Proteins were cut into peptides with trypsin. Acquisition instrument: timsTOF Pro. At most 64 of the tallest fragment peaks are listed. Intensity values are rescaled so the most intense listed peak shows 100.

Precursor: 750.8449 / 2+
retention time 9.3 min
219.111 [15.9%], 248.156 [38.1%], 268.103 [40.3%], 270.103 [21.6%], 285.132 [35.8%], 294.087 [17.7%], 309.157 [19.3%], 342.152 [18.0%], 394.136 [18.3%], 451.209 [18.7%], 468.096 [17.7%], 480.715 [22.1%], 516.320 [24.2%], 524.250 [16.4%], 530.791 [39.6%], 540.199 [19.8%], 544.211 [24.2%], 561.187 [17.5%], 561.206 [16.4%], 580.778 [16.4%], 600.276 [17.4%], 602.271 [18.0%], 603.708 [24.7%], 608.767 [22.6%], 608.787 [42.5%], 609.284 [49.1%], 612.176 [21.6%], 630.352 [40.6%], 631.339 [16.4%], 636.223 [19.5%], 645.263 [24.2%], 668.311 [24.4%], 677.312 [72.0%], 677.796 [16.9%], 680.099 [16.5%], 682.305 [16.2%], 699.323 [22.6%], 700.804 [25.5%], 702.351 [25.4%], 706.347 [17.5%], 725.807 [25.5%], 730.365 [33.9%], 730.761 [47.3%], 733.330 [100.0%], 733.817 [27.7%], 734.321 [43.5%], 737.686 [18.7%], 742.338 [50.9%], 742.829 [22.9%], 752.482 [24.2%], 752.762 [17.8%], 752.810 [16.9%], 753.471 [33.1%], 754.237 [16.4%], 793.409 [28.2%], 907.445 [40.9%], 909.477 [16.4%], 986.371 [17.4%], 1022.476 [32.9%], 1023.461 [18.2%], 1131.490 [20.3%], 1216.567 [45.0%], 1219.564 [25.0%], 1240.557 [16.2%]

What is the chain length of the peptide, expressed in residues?
12 residues long.

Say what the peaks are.
285.132  b2
342.152  b3
600.276  y10-NH3^2
608.787  y10^2
609.284  y10^2 iso1
630.352  y5
668.311  y11-H2O^2
677.312  y11^2
742.338  parent-NH3^2
793.409  y6
907.445  y7
986.371  b8
1022.476  y8
1216.567  y10

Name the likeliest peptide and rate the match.
FHGHDNYDQLVR
Match probability: 99%

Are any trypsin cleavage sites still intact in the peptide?
None were missed.

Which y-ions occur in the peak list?
y5, y6, y7, y8, y10 and y11.

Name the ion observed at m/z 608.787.
The ion y10^2 gives the peak at m/z 608.787; it corresponds to the last 10 residues (GHDNYDQLVR), charge 2+.

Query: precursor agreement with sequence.
The expected m/z is 750.8526, making the error -10.2 ppm.